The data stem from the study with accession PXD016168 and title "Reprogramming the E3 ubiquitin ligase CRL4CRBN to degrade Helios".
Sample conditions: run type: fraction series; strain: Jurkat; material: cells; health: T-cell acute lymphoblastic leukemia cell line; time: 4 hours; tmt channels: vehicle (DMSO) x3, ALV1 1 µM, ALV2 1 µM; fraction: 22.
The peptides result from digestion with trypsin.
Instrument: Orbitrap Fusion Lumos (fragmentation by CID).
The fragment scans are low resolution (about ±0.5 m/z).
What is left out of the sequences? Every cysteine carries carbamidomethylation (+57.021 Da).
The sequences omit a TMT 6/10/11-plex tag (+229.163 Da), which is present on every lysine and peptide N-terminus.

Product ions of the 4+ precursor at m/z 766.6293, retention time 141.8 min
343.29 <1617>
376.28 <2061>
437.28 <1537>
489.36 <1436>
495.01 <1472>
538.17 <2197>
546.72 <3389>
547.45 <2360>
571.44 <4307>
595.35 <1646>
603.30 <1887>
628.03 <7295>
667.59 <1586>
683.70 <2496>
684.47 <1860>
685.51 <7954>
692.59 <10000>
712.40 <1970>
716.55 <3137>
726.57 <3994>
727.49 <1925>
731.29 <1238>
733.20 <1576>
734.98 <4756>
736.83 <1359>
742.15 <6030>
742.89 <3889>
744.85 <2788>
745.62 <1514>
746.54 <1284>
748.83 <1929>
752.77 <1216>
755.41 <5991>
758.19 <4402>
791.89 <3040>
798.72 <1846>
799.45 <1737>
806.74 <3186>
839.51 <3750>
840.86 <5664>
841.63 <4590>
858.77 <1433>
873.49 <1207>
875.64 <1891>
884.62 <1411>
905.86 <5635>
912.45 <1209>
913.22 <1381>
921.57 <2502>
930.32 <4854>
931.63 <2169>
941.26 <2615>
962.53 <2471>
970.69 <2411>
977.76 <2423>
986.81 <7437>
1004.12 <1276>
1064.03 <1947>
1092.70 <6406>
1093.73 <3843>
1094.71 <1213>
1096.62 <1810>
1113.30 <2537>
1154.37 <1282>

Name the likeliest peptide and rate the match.
* NHYNDGPNLEVESCLPGVIMSVHPR	0.99

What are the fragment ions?
437.28  b5^2+
571.44  b8^2+
595.35  y5
628.03  b9^2+
683.70  y12^2+
692.59  b10^2+
712.40  y19^3+
726.57  y6
727.49  y6 isotope
731.29  y20^3+
742.15  b11^2+
791.89  y14^2+
806.74  b12^2+
839.51  y7
873.49  b5
905.86  y16^2+
912.45  b6-18
930.32  b14^2+ or b6
986.81  b15^2+
1092.70  y10
1093.73  y10 isotope
1113.30  b18^2+

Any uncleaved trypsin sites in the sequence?
Missed sites: 0.

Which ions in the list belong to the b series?
b5, b8, b9, b10, b11, b12, b15 and b18.